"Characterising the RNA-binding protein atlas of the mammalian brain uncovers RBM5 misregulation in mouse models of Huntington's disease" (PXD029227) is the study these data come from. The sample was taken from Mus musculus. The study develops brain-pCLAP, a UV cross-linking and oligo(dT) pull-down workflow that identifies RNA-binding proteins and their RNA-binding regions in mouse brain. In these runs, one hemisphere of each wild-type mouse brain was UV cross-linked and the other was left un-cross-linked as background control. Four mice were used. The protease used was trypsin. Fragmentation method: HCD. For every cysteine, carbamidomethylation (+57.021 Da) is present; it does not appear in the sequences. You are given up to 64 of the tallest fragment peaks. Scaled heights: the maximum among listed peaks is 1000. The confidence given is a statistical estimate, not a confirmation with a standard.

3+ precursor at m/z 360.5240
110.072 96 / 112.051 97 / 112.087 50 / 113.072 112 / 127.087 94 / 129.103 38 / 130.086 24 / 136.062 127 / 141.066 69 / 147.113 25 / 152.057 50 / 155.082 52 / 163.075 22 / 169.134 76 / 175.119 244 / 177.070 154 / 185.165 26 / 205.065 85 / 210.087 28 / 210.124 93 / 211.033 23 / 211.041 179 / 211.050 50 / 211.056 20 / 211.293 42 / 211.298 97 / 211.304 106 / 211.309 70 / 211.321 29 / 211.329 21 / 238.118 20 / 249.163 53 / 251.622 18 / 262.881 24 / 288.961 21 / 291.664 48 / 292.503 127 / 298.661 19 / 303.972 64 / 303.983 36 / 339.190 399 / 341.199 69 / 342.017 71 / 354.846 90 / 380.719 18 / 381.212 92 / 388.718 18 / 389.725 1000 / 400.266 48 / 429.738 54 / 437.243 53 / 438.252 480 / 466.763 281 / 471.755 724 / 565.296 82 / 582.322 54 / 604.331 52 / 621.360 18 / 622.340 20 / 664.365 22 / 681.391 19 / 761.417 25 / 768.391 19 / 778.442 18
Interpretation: M(ox)GPPVGGHRR [0.99]
Chemical formula: C44H74N18O12S; Monoisotopic mass: 1078.5454 Da; Share of listed intensity explained: 59%; Backbone bonds with an ion: 6 of 9; Observed mass: 1078.550 Da
Fragment assignments: {"110.072": "imm(H)", "112.087": "imm(R-NH3)", "127.087": "int. GP-CO", "141.066": "b2-CH4SO", "155.082": "int. GP", "175.119": "y1", "177.070": "a2", "205.065": "b2", "238.118": "b3-CH4SO", "291.664": "y5++", "292.503": "y8+++", "339.190": "p-CH4SO+++", "341.199": "y6++", "354.846": "p-NH3+++", "381.212": "y7-NH3++", "389.725": "y7++", "429.738": "y8-NH3++", "438.252": "y8++", "466.763": "y9++", "565.296": "y5-NH3", "582.322": "y5", "604.331": "int. PVGGHR", "664.365": "y6-NH3", "681.391": "y6", "761.417": "y7-NH3", "778.442": "y7"}